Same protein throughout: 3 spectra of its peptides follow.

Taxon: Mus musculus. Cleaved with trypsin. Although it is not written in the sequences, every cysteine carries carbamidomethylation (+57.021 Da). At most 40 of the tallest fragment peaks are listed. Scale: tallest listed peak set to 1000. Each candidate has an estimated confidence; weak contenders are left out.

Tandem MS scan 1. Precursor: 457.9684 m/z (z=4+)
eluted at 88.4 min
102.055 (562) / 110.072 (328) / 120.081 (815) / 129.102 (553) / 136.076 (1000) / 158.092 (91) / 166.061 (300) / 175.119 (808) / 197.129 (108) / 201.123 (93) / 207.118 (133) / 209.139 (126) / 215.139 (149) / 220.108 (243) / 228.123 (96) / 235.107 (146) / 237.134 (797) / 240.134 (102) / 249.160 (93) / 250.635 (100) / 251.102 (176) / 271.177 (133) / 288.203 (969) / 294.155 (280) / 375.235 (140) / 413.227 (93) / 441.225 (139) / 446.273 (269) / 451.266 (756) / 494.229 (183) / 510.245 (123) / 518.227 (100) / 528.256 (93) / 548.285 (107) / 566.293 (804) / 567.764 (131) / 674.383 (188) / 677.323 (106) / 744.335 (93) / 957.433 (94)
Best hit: VHGFSSEKDFEDYIR
ID confidence: 99%
Could also be: n/a
Fragment matches:
102.055 (562) imm E / 110.072 (328) imm H / 120.081 (815) imm F / 129.102 (553) ? / 136.076 (1000) imm Y / 158.092 (91) y1-NH3 / 166.061 (300) ? / 175.119 (808) y1 / 197.129 (108) ? / 201.123 (93) ? / 207.118 (133) ? / 209.139 (126) a2 / 215.139 (149) ? / 220.108 (243) ? / 228.123 (96) ? / 235.107 (146) int FS / 237.134 (797) b2 / 240.134 (102) ? / 249.160 (93) ? / 250.635 (100) ? / 251.102 (176) ? / 271.177 (133) y2-NH3 / 288.203 (969) y2 / 294.155 (280) b3 / 375.235 (140) ? / 413.227 (93) a4 / 441.225 (139) b4 / 446.273 (269) ? / 451.266 (756) y3 / 494.229 (183) b9²⁺ / 510.245 (123) b5-H2O / 518.227 (100) ? / 528.256 (93) b5 / 548.285 (107) y4-H2O / 566.293 (804) y4 / 567.764 (131) b10²⁺ / 674.383 (188) ? / 677.323 (106) y5-H2O / 744.335 (93) b7 / 957.433 (94) y7

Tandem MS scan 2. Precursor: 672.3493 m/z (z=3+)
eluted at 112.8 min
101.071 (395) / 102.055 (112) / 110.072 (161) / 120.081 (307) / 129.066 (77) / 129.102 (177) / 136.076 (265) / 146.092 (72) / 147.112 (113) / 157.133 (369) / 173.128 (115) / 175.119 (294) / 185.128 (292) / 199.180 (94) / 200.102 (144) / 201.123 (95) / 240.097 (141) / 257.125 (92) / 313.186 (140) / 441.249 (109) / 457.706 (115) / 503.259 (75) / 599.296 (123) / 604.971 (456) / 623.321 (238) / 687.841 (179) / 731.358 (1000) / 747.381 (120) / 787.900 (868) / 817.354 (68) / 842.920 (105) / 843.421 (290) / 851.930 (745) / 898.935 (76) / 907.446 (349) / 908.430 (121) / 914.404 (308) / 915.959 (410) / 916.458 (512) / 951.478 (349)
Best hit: LAQQLSENLRDMLQAER
ID confidence: 99%
Could also be: n/a
Fragment matches:
101.071 (395) imm Q / 102.055 (112) imm E / 110.072 (161) ? / 120.081 (307) ? / 129.066 (77) ? / 129.102 (177) ? / 136.076 (265) ? / 146.092 (72) ? / 147.112 (113) ? / 157.133 (369) a2 / 173.128 (115) int LS-CO / 175.119 (294) y1 / 185.128 (292) b2 / 199.180 (94) ? / 200.102 (144) int AQ / 201.123 (95) int LS / 240.097 (141) ? / 257.125 (92) int QQ / 313.186 (140) b3 / 441.249 (109) b4 / 457.706 (115) ? / 503.259 (75) y4 / 599.296 (123) ? / 604.971 (456) ? / 623.321 (238) y10²⁺ / 687.841 (179) y11²⁺ / 731.358 (1000) y12²⁺ / 747.381 (120) y6 / 787.900 (868) y13²⁺ / 817.354 (68) ? / 842.920 (105) y14-H2O²⁺ / 843.421 (290) y14-NH3²⁺ / 851.930 (745) y14²⁺ / 898.935 (76) ? / 907.446 (349) y15-NH3²⁺ / 908.430 (121) ? / 914.404 (308) ? / 915.959 (410) y15²⁺ / 916.458 (512) y15²⁺+i / 951.478 (349) y16²⁺

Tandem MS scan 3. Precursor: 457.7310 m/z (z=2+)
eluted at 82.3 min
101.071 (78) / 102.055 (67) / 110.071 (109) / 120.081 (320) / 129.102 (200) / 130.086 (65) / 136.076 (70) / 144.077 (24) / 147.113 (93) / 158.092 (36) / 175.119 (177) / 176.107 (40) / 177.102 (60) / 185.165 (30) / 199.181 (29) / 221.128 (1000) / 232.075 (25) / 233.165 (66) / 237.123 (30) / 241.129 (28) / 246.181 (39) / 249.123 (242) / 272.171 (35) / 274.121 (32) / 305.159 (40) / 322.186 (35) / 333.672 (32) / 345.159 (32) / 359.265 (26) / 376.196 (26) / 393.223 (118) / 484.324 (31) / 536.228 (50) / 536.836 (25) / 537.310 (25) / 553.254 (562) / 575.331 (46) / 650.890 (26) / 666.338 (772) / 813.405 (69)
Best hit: TFICAFR
ID confidence: 99%
Could also be: n/a
Fragment matches:
101.071 (78) ? / 102.055 (67) ? / 110.071 (109) ? / 120.081 (320) imm F / 129.102 (200) ? / 130.086 (65) ? / 136.076 (70) ? / 144.077 (24) ? / 147.113 (93) ? / 158.092 (36) y1-NH3 / 175.119 (177) y1 / 176.107 (40) ? / 177.102 (60) ? / 185.165 (30) ? / 199.181 (29) ? / 221.128 (1000) a2 / 232.075 (25) int CA / 233.165 (66) ? / 237.123 (30) ? / 241.129 (28) ? / 246.181 (39) ? / 249.123 (242) b2 / 272.171 (35) ? / 274.121 (32) int IC / 305.159 (40) y2-NH3 / 322.186 (35) y2 / 333.672 (32) y5²⁺ / 345.159 (32) int ICA / 359.265 (26) ? / 376.196 (26) y3-NH3 / 393.223 (118) y3 / 484.324 (31) ? / 536.228 (50) y4-NH3 / 536.836 (25) ? / 537.310 (25) ? / 553.254 (562) y4 / 575.331 (46) ? / 650.890 (26) ? / 666.338 (772) y5 / 813.405 (69) y6

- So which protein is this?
  Phospholipid-transporting ATPase ABCA3 (Abca3, Q8R420).